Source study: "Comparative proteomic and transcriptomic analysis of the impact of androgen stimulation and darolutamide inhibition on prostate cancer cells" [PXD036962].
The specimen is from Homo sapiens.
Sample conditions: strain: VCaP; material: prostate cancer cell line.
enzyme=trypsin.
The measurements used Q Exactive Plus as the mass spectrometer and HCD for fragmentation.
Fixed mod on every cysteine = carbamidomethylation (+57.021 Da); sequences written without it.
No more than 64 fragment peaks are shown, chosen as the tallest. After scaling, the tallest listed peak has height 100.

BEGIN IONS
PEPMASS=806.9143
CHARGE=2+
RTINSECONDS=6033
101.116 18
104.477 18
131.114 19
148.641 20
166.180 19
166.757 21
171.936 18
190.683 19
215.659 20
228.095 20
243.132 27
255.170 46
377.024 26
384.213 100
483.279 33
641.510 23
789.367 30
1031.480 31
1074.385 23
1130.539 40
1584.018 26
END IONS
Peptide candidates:
1. (fo)-ILEVVNQIQDEER	40%
2. something unlisted	60%
Precursor neutral mass: 1611.814 Da
Peaks accounted for: 243.132 int(LE), 255.170 b2, 384.213 b3, 483.279 b4, 789.367 y6, 1031.480 y8, 1130.539 y9